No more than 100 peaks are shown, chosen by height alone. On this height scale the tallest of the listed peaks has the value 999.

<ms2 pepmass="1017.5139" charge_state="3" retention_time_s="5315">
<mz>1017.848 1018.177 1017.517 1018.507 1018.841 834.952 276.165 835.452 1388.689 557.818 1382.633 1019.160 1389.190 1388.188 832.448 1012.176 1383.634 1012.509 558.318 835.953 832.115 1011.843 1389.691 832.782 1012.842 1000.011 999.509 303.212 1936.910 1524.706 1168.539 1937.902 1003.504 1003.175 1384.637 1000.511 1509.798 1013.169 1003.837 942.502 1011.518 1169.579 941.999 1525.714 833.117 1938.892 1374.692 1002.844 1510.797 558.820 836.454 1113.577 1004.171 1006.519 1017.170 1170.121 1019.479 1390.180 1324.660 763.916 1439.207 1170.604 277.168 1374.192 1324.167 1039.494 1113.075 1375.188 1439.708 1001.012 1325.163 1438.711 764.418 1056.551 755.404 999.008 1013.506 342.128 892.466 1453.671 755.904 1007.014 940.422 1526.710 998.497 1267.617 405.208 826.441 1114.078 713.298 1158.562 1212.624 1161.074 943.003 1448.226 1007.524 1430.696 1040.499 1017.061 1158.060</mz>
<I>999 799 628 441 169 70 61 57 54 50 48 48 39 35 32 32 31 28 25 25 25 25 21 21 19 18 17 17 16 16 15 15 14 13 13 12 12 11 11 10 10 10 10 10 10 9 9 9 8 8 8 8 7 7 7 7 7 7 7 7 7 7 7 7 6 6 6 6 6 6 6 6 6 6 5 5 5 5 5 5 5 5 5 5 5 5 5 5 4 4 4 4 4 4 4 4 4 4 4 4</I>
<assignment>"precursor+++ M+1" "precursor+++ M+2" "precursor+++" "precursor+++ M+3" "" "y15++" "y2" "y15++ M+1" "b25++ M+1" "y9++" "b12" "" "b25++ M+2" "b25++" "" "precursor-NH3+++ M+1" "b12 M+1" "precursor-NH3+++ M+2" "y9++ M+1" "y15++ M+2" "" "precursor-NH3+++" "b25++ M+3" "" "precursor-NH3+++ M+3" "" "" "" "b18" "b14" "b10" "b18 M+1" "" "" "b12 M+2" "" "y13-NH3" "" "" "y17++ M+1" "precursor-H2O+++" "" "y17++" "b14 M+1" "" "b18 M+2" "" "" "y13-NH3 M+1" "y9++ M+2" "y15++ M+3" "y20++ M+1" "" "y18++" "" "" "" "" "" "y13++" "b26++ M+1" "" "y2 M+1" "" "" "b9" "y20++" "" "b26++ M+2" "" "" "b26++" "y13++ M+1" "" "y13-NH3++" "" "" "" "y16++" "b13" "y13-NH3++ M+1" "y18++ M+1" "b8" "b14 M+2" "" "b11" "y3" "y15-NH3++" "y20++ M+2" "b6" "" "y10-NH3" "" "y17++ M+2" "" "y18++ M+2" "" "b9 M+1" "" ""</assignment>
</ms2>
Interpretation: C[Carbamidomethyl]Q[Ammonia-loss]LGDRLNVEVDAAPTVDLNRVLNETR
Posterior probability: 70%
Precursor neutral mass: 3049.520 Da

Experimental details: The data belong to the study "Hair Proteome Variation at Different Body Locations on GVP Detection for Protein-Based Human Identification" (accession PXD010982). organism=Homo sapiens. Sample details: material: hair. Cleavage enzyme: trypsin. These are HCD spectra acquired on Q Exactive.